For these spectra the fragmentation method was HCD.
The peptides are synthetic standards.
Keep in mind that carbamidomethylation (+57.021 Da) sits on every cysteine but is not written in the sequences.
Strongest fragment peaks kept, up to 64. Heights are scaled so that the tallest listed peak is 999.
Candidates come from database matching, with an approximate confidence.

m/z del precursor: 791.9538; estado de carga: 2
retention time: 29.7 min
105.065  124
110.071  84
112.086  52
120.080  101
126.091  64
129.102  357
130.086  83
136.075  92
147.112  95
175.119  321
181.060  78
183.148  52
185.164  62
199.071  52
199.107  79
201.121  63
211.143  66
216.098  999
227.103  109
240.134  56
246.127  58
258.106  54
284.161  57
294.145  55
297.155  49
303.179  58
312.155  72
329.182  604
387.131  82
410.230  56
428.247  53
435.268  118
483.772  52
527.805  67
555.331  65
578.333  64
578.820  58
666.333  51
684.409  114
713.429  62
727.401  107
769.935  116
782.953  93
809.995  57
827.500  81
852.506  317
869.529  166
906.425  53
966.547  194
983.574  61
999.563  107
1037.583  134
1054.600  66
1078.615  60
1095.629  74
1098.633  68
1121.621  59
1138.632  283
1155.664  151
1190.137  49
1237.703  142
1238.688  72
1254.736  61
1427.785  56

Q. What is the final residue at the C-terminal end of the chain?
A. Arginine, R.

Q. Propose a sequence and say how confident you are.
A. SQLVTANPSIIRQR - secure, 99%

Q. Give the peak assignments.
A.
| m/z | ion |
|---|---|
| 175.12 | y1+ |
| 303.18 | y2+ |
| 869.53 | y7+ |
| 435.27 | y7++ |
| 983.57 | y8+ |
| 1054.60 | y9+ |
| 527.81 | y9++ |
| 1155.66 | y10+ |
| 578.33 | y10++ |
| 1254.74 | y11+ |
| 684.41 | y12++ |
| 216.10 | b2+ |
| 329.18 | b3+ |
| 428.25 | b4+ |
| 555.33 | y4-NH3+ |
| 852.51 | y7-NH3+ |
| 966.55 | y8-NH3+ |
| 483.77 | y8-NH3++ |
| 1037.58 | y9-NH3+ |
| 1138.63 | y10-NH3+ |
| 1237.70 | y11-NH3+ |
| 199.07 | b2-NH3+ |
| 312.16 | b3-NH3+ |
| 782.95 | precursor-H2O++ |
| 201.12 | VT internal |
| 112.09 | immonium R-NH3 |

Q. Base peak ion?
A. m/z 216.098 is due to b2+, that is, the first 2 residues (SQ), charge 1+.

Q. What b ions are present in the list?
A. b2, b3 and b4.